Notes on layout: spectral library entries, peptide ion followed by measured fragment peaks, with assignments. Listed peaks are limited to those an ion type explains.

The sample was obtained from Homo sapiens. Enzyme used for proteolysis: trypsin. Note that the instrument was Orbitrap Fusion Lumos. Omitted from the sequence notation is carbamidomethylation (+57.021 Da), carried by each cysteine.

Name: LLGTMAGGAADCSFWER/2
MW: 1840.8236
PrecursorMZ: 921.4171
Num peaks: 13
175.118 20 y1
199.180 24 a2
227.174 18 b2
304.162 15 y2
884.377 31 y6
999.398 28 y7
1070.438 24 y8
1141.477 18 y9
1198.486 19 y10
1255.517 100 y11
1326.553 68 y12
1457.589 30 y13
1615.653 17 y15
Conf.: 0.99

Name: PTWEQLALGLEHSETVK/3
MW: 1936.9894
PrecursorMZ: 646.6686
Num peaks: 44
159.091 54 immonium W
171.112 66 a2
181.097 13 b2-H2O
199.107 36 b2
242.150 12 int(QL)
246.180 11 y2
258.108 15 int(EQ)
260.138 15 int(TW-CO)
288.135 26 int(TW)
300.154 8 int(GLE)
316.129 15 int(WE)
347.228 12 y3
353.182 13 int(EQL-H2O)
367.176 13 b3-H2O
371.194 9 int(EQL)
385.186 8 b3
417.176 8 int(TWE)
444.187 21 int(WEQ)
496.212 8 b4-H2O
500.262 11 y9²⁺
514.233 22 b4
556.804 18 y10²⁺
563.304 34 y5
592.320 7 y11²⁺
642.290 35 b5
700.365 47 y6
703.883 11 y13-H2O²⁺
737.351 9 b6-H2O
755.370 27 b6
768.408 13 y14-H2O²⁺
777.414 9 y14²⁺
811.398 10 y7-H2O
826.407 25 b7
829.404 42 y7
870.449 27 y15²⁺
920.974 11 y16²⁺
921.472 21 b8-H2O
942.489 16 y8
981.493 11 y9-H2O
999.509 100 y9
1112.593 53 y10
1183.633 53 y11
1296.720 21 y12
1407.764 12 y13-NH3
Conf.: 0.99